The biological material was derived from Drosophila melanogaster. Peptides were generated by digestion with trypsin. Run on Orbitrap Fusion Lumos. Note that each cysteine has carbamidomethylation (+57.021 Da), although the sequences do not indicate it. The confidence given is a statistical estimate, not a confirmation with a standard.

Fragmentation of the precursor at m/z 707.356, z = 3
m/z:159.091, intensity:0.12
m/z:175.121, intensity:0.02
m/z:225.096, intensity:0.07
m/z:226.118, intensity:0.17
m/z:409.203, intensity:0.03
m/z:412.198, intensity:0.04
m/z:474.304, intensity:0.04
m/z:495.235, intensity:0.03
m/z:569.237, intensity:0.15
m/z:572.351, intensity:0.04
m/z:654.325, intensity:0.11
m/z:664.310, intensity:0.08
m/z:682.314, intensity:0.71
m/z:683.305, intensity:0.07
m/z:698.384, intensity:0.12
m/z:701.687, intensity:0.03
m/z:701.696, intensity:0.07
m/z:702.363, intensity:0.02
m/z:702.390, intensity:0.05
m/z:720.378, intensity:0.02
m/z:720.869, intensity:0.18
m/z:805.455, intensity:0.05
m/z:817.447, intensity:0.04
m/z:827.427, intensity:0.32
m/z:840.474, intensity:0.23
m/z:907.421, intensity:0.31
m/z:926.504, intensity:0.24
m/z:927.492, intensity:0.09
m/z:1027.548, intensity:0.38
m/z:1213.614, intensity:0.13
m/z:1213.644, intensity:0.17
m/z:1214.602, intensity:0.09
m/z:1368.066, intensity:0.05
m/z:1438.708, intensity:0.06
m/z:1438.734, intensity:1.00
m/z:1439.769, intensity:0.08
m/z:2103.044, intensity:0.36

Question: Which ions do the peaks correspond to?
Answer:
Imm-W	159.091
y1	175.121
b2	225.096
int PQ	226.118
int PQW	412.198
y4	474.304
b6	569.237
b7-H2O	664.310
b7	682.314
y6	698.384
precursor-NH3+++	701.687
y7	827.427
b9	907.421
y8	926.504
y9	1027.548
y10	1213.644
y12	1438.734

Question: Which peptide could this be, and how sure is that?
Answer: HSADTGIPQWTVESHLVSR 99%